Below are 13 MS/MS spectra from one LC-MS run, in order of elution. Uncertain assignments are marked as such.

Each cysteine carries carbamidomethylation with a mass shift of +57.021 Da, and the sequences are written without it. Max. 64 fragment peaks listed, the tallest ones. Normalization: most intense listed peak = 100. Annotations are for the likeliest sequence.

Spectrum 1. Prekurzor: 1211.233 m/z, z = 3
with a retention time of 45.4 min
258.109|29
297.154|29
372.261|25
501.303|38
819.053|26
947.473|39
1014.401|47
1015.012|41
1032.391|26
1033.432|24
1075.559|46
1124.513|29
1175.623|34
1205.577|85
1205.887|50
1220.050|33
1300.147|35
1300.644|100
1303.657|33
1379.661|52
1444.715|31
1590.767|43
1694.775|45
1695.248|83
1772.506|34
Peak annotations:
372.26,y3+
501.30,y4+
947.47,y8+
1075.56,y9+
1303.66,y11+
1590.77,y14+
1015.01,y19++
1300.15,y24++
258.11,b3+
1032.39,b11+
1014.40,b11-H2O+
297.15,internal PQA
1300.64,y24++ isotope
Match: AEGAGTEEEGTPKESEPQAAADATEVKESTEEKPK isolated at M+1 [90%]
Theoretical neutral mass: 3629.6704 Da | Backbone bonds with an ion: 9 of 34 | Protein's organism: Mus musculus

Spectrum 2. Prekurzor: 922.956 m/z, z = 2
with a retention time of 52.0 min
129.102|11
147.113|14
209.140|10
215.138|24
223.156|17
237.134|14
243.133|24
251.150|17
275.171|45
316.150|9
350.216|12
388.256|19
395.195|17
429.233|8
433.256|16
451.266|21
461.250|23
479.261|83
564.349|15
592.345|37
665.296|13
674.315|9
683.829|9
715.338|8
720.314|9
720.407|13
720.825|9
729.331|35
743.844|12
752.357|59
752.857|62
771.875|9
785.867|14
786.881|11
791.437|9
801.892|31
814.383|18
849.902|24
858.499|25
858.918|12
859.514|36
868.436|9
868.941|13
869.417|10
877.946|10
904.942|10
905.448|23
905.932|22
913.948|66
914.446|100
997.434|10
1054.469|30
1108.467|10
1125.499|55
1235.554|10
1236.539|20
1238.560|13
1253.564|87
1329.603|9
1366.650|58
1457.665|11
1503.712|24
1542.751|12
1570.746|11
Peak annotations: no assignments
Match: unidentified

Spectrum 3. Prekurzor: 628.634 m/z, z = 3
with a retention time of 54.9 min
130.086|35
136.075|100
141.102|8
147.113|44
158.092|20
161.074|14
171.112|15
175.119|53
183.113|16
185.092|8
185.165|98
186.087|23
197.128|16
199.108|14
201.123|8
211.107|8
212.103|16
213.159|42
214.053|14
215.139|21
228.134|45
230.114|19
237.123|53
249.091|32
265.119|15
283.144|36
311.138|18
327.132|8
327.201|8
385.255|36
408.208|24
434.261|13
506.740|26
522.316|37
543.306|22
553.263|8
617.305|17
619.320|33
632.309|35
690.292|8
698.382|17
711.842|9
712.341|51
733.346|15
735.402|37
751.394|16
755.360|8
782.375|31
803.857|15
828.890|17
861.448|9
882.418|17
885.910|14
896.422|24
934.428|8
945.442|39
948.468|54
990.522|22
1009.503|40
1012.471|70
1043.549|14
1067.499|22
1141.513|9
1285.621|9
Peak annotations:
175.12,y1+
385.26,y3+
522.32,y4+
1012.47,y8+
506.74,y8++
1141.51,y9+
213.16,b2+
327.20,b3+
158.09,y1-NH3+
948.47,y8-CH4SO+
185.17,a2+
Match: VLNADTQEPMM[Oxidation]DHPLR isolated at M+1 [55%]; VLNADTQEPM[Oxidation]MDHPLR isolated at M+1 [35%]
Too few site-determining ions to place the modification firmly.
Protein's organism: Mus musculus

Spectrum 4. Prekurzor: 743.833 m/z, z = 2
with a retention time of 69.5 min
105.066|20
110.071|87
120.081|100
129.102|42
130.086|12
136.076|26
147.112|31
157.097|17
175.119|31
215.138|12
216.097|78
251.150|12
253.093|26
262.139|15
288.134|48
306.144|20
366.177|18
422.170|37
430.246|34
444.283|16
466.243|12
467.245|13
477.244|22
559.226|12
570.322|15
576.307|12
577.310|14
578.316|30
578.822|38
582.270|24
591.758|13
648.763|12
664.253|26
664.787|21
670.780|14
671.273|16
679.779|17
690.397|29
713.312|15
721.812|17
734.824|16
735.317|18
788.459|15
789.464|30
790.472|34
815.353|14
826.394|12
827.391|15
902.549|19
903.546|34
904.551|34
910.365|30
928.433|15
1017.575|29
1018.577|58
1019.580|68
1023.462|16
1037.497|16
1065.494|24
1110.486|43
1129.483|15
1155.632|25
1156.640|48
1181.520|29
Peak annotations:
147.11,y1+
262.14,y2+
422.17,y3+
559.23,y4+
910.37,y7+
1110.49,y9+
1181.52,y10+
306.14,b3+
815.35,b8+
928.43,b9+
1065.49,b10+
670.78,b12++
129.10,y1-H2O+
130.09,y1-NH3+
288.13,b3-H2O+
1037.50,a10+
734.82,precursor-H2O++
735.32,precursor-NH3++
110.07,immonium H
120.08,immonium F
Match: GTFASLSELHCDK with a sodium ion in place of a proton (+21.982 Da) (unlocalised) [90%]

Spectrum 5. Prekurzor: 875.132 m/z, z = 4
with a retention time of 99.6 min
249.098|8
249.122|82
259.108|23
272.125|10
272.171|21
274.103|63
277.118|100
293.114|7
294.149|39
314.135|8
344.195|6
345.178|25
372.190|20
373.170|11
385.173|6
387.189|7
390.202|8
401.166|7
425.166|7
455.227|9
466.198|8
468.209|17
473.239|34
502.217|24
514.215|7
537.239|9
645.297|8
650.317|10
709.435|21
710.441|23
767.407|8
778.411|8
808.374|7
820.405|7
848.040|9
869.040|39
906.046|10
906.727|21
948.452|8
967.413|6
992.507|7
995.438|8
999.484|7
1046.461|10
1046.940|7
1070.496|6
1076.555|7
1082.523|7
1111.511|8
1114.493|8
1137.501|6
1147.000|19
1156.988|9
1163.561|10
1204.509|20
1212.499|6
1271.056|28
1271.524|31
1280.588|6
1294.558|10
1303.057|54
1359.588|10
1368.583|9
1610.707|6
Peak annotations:
294.15,y2+
466.20,y4+
537.24,y5+
650.32,y6+
778.41,y7+
1280.59,y11+
1610.71,y14+
967.41,y16++
1046.46,y18++
1303.06,y23++
869.04,y23+++
277.12,b2+
390.20,b3+
345.18,y3-CH4SO+
1137.50,y20-H2O++
1271.06,y23-CH4SO++
1294.56,y23-NH3++
259.11,b2-H2O+
372.19,b3-H2O+
473.24,b4-H2O+
645.30,b6-H2O+
249.12,a2+
272.13,internal GDV
274.10,internal TGD
314.14,internal PTD
373.17,internal EDK
385.17,internal PTDA
387.19,internal ITGD
401.17,internal GDVE
502.22,internal EEDK
514.22,internal PTDAE
Match: EFITGDVEPTDAESAWHSENEEEDKLAGDM[Oxidation]K isolated at M+2 [90%]
Theoretical neutral mass: 3494.4944 Da | Backbone bonds with an ion: 12 of 30 | Protein's organism: Mus musculus

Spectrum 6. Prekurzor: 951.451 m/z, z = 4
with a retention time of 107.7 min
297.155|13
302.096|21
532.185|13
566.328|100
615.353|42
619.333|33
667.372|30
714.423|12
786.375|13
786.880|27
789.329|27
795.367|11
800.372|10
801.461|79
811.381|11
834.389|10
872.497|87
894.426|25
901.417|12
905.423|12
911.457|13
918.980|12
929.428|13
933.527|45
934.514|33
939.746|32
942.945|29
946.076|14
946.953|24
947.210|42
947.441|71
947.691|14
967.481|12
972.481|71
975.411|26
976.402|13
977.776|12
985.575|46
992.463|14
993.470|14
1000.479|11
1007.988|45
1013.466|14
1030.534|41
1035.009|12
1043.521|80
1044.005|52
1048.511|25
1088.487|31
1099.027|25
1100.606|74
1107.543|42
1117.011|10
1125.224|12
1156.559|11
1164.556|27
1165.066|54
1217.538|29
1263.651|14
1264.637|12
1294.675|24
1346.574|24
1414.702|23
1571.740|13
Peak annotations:
615.35,y5+
714.42,y6+
801.46,y7+
872.50,y8+
985.58,y9+
1100.61,y10+
619.33,y11++
1294.68,y12+
894.43,y16++
1007.99,y18++
1043.52,y19++
1107.54,y20++
1165.07,y21++
1414.70,y25++
1048.51,y27+++
302.10,b3+
532.19,b5+
789.33,b7+
975.41,b8+
1088.49,b9+
1217.54,b10+
1346.57,b11+
795.37,b13++
977.78,b25+++
1035.01,y19-NH3++
1099.03,y20-NH3++
1156.56,y21-NH3++
942.95,b16-NH3++
946.95,precursor-H2O++++
947.21,precursor-NH3++++
Match: DADETKEWIEEKN[Deamidated]QALNTDNYGHDLASVQALQR [75%]; DADETKEWIEEKNQ[Deamidated]ALNTDNYGHDLASVQALQR [5%]; DADETKEWIEEKNQALNTDNYGHDLASVQALQR isolated at M+1 [5%]; DADETKEWIEEKNQALN[Deamidated]TDNYGHDLASVQALQR [5%]
Protein's organism: Mus musculus

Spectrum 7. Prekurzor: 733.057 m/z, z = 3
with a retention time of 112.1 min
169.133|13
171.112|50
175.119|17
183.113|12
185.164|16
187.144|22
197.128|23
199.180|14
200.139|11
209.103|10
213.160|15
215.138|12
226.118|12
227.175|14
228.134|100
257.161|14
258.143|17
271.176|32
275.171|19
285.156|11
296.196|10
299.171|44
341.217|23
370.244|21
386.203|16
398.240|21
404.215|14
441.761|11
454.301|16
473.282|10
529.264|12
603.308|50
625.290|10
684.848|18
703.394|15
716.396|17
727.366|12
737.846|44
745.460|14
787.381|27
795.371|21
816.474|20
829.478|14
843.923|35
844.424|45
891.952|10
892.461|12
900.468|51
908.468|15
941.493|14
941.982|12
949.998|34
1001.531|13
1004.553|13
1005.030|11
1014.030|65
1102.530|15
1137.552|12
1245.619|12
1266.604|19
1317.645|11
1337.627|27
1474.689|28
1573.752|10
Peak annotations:
275.17,y2+
404.22,y3+
603.31,y5+
716.40,y6+
829.48,y7+
1001.53,y9+
1266.60,y11+
1337.63,y12+
1474.69,y13+
737.85,y13++
1573.75,y14+
787.38,y14++
843.92,y15++
900.47,y16++
950.00,y17++
1014.03,y19++
171.11,b2+
228.13,b3+
299.17,b4+
398.24,b5+
684.85,b14++
257.16,y2-H2O+
258.14,y2-NH3+
386.20,y3-H2O+
625.29,y11-NH3++
891.95,y16-NH3++
941.49,y17-NH3++
1005.03,y19-H2O++
200.14,a3+
271.18,a4+
370.24,a5+
185.16,internal VI-CO
199.18,internal IL-CO
209.10,internal HA
213.16,internal VI
227.18,internal IL
341.22,internal LGAV
844.42,y15++ isotope
892.46,y16-NH3++ isotope
Match: GLGAVILVHAENGDLIAQEQK, carrying a sodium ion in place of a proton (+21.982 Da) at an undetermined site [90%]
Protein's organism: Mus musculus

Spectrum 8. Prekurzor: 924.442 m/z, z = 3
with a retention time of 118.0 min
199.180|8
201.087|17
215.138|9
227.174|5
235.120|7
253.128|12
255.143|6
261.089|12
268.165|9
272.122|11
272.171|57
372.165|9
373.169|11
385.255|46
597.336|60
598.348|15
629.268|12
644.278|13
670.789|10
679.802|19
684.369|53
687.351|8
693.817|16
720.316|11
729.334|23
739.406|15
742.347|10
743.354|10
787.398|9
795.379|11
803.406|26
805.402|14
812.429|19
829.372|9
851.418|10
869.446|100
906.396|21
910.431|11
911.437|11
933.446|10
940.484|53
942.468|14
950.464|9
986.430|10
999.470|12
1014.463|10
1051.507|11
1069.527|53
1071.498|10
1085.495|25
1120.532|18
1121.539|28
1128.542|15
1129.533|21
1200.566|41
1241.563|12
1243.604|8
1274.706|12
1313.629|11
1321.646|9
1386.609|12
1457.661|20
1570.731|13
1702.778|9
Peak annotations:
272.17,y2+
385.26,y3+
597.34,y5+
684.37,y6+
812.43,y7+
869.45,y8+
940.48,y9+
1069.53,y10+
1200.57,y11+
1014.46,b9+
1085.50,b10+
1386.61,b13+
693.82,b13++
1457.66,b14+
729.33,b14++
1570.73,b15+
255.14,y2-NH3+
1051.51,y10-H2O+
1241.56,b24-NH3++
201.09,internal AE
261.09,internal ME
272.12,internal AEA
373.17,internal ATAE
Match: VSDDTVM[Oxidation]HLATAEALMEAGQSPDLPR isolated at M+1 [99%]
Theoretical neutral mass: 2769.2949 Da | Backbone bonds with an ion: 13 of 25 | Protein's organism: Mus musculus

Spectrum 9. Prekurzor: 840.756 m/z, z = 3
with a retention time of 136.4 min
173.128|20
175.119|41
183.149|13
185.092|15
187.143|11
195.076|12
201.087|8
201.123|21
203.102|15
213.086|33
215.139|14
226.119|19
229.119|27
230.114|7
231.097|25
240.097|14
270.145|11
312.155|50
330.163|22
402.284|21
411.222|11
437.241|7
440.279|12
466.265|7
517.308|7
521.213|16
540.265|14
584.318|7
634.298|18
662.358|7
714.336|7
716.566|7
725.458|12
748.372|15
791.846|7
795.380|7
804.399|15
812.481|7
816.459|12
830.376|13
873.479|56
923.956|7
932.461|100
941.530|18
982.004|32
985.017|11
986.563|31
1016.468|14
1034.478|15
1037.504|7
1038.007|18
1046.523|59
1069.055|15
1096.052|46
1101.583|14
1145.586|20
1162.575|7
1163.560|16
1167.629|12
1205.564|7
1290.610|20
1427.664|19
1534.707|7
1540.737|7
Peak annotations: no assignments
Match: none found

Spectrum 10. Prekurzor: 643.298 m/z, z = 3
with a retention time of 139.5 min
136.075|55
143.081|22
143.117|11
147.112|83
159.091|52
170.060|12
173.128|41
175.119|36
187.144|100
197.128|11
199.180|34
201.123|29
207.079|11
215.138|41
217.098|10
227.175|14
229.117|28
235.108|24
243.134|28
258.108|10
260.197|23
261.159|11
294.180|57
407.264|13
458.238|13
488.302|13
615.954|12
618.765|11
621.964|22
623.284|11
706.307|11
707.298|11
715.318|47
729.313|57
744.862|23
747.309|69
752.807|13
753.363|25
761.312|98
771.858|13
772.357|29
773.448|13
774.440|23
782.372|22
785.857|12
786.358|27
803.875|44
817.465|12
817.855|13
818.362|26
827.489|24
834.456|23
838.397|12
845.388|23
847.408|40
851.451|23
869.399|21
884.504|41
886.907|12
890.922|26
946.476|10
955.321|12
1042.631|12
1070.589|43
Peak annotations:
147.11,y1+
294.18,y2+
407.26,y3+
753.36,y13++
847.41,y15++
890.92,y16++
869.40,y7-NH3+
838.40,y15-H2O++
258.11,b3-CH4SO+
207.08,a2+
621.96,precursor-CH4SO+++
Match: M[Oxidation]SSTFIGNSTAIQELFK + a calcium ion in place of two protons (+37.947 Da) (site open) [40%]

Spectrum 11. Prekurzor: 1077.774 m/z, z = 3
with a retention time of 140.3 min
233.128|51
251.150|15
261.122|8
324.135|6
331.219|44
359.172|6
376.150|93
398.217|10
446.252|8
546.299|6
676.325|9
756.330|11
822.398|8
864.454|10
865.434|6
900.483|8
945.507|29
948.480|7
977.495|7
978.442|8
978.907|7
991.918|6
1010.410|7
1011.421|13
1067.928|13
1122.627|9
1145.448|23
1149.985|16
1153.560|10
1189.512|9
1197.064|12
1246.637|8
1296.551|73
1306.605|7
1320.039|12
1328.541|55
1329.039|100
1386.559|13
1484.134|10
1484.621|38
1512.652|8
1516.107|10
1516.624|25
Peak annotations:
331.22,y2+
446.25,y3+
756.33,y12++
1010.41,y16++
1067.93,y17++
1329.04,y21++
1386.56,y22++
1516.62,y24++
1320.04,y21-H2O++
1484.62,y24-CH4SO++
376.15,internal PYD
Match: AQPYDPN[Deamidated]FYDETYDYGGFTMM[Oxidation]FDDRR [40%]; AQPYDPN[Deamidated]FYDETYDYGGFTM[Oxidation]MFDDRR [40%]
Too few site-determining ions to place the modification firmly.
Protein's organism: Mus musculus

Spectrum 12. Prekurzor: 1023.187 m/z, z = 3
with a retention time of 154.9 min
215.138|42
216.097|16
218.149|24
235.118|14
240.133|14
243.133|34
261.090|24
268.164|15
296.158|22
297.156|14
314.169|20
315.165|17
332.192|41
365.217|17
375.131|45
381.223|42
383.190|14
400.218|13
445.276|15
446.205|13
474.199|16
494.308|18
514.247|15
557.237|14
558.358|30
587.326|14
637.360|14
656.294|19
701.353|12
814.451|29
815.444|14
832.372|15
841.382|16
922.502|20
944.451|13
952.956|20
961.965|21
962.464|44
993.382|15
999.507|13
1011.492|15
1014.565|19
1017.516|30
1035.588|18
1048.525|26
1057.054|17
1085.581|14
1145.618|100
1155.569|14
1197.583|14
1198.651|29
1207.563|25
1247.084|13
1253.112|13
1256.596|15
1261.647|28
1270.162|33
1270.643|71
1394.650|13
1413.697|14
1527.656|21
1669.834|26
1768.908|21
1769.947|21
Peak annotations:
218.15,y2+
332.19,y3+
445.28,y4+
558.36,y5+
1145.62,y10+
637.36,y11++
243.13,b2+
314.17,b3+
993.38,b9+
961.97,b19++
315.17,y3-NH3+
296.16,b3-H2O+
383.19,b4-H2O+
952.96,b19-H2O++
1247.08,b24-NH3++
215.14,a2+
1017.52,precursor-NH3+++
216.10,internal GAS
400.22,internal LASQ
701.35,internal PEFVDI
962.46,b19++ isotope
Match: ELASQPDVDGFLVGGASLKPEFVDIINAK + a potassium ion in place of a proton (+37.956 Da) (site open) [40%]

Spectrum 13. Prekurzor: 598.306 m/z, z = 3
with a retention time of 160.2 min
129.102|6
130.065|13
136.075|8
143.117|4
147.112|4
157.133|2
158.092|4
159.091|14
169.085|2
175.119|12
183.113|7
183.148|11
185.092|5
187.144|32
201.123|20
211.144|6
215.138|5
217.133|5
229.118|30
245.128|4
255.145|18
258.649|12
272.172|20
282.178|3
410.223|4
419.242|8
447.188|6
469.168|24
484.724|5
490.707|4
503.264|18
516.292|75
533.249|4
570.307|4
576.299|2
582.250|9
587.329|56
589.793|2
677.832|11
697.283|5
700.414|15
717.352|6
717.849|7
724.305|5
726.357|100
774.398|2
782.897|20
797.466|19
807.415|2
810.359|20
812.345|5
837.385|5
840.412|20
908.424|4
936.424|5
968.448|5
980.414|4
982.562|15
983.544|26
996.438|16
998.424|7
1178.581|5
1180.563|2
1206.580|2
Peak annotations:
175.12,y1+
272.17,y2+
419.24,y3+
516.29,y4+
258.65,y4++
587.33,y5+
700.41,y6+
797.47,y7+
983.54,y8+
677.83,y11++
726.36,y12++
782.90,y13++
840.41,y14++
229.12,b2+
810.36,b7+
996.44,b8+
1206.58,b10+
158.09,y1-NH3+
255.15,y2-NH3+
570.31,y5-NH3+
717.35,y12-H2O++
717.85,y12-NH3++
201.12,a2+
968.45,a8+
1178.58,a10+
183.15,internal IP-CO
185.09,internal PS
211.14,internal IP
217.13,internal PF-CO
245.13,internal PF
282.18,internal PIA
469.17,internal PSFD[Cation:Na]
159.09,immonium W
Match: IDIPSFDWPIAPFPR with a sodium ion in place of a proton (+21.982 Da); the site is not settled [90%]
Protein's organism: Mus musculus

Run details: The sample derives from Mus musculus. The study asks how loss of the adaptor protein GRB2 in microglia affects brain development and cerebrospinal fluid homeostasis. Whole brains from control (Grb2 fl/fl) mice and hydrocephalic mice with microglia-specific Grb2 deletion (Cx3cr1-Cre Grb2 fl/fl) were compared by label-free proteomics. enzyme=trypsin. Peptides were fragmented with HCD and the spectra were recorded on Q Exactive Plus.